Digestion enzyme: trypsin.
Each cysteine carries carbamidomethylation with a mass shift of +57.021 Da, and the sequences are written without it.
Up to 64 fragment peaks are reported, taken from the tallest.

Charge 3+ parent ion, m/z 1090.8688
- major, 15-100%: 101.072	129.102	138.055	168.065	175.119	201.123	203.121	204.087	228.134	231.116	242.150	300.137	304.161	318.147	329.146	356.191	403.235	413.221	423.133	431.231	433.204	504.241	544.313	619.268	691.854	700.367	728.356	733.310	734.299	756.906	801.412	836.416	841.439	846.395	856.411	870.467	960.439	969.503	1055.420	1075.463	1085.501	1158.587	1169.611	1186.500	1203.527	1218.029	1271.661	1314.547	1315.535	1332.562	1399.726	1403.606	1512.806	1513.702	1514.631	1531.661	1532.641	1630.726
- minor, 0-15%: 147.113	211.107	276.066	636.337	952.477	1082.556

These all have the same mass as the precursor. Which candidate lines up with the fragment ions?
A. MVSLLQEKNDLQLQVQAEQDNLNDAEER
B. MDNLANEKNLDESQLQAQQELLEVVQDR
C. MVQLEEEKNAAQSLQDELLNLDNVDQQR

A fits best.

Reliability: confident, 99%
Fragment ions: [(175.119, "y1"), (304.161, "y2"), (433.204, "y3"), (504.241, "y4"), (619.268, "y5"), (733.310, "y6"), (846.395, "y7"), (960.439, "y8"), (1075.463, "y9"), (1203.527, "y10"), (1332.562, "y11"), (1403.606, "y12"), (1531.661, "y13"), (1630.726, "y14"), (231.116, "b2"), (318.147, "b3"), (431.231, "b4"), (544.313, "b5"), (801.412, "b7"), (1158.587, "b10"), (1271.661, "b11"), (636.337, "b11^2"), (1399.726, "b12"), (700.367, "b12^2"), (1512.806, "b13"), (756.906, "b13^2"), (870.467, "b15^2"), (1186.500, "y10-17"), (1314.547, "y11-18"), (1315.535, "y11-17"), (1514.631, "y13-17"), (300.137, "b3-18"), (413.221, "b4-18"), (691.854, "b12-17^2"), (203.121, "a2"), (403.235, "a4"), (201.123, "int(SL)"), (228.134, "int(QV)"), (242.150, "int(LQ)"), (329.146, "int(QAE)"), (356.191, "int(QVQ)"), (101.072, "imm Q")]